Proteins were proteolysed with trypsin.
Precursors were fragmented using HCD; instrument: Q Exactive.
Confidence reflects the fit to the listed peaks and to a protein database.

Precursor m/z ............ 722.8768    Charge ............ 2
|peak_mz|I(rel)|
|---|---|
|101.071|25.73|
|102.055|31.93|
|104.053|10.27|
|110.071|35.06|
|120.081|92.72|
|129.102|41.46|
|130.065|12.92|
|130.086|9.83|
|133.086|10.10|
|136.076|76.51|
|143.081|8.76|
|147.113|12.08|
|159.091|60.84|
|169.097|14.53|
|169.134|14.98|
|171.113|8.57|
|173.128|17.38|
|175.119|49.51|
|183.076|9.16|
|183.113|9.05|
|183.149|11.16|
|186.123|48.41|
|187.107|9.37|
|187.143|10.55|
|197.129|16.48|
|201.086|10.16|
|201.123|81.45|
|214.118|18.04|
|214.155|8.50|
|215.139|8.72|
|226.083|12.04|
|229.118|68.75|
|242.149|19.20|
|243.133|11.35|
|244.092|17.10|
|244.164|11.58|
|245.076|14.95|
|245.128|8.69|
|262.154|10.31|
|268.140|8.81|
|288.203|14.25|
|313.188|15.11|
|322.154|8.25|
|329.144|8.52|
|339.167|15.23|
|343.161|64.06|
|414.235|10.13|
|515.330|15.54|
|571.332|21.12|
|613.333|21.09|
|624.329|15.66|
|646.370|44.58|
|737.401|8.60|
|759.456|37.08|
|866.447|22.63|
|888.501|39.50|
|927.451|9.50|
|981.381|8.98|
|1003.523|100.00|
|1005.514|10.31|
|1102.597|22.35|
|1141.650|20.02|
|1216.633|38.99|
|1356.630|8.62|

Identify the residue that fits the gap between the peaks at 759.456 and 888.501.
The match is glutamate (E): gap 129.045, residue mass 129.043.

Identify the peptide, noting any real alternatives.
VENVDEIMNLLR (0.99)

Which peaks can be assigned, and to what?
ion	m/z
y1+	175.119
y2+	288.203
y4+	515.330
y5+	646.370
y6+	759.456
y7+	888.501
y8+	1003.523
y9+	1102.597
y10+	1216.633
b2+	229.118
b3+	343.161
a2+	201.123
internal-NVD	329.144
imm E	102.055
imm M	104.053